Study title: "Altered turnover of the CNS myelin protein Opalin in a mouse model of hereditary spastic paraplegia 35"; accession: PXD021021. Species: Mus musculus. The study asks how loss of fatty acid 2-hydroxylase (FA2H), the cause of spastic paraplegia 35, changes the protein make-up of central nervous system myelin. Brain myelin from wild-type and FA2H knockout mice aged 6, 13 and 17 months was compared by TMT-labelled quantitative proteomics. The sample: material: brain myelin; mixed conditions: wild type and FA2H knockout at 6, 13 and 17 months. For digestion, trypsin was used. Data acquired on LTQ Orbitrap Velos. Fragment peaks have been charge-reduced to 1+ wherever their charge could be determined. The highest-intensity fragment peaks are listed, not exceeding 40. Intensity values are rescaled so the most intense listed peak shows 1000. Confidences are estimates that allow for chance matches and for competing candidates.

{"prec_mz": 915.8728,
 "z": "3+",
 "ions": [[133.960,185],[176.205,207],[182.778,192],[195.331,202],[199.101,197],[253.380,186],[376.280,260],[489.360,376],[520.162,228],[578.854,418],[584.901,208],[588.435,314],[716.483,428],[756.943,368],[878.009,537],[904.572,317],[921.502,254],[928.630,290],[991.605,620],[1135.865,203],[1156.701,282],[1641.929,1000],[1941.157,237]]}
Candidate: [+229.1629]-K[+229.1629]VLEPMPSTAEISTSGAVLK[+229.1629] [0.99]
Formula: C114[13C]12H216N25[15N]3O36S | Calculated monoisotopic mass: 2744.5966 Da | Precursor error: -0.0 ppm | Explained intensity: 69% | Bond coverage: 10 of 19 | Protein match: Contactin-1 (Cntn1, P12960) | Position in protein: 277-296 | Taxon: Mus musculus | Precursor neutral mass: 2744.597 Da
Ion assignments: y(1) (376.280), y(2) (489.360), b(6)++ (578.854), y(3) (588.435), y(5) (716.483), b(10)++ (756.943), b(12)++ (878.009), y(7) (904.572), b(4) (928.630), y(8) (991.605), b(6) (1156.701), b(11) (1641.929)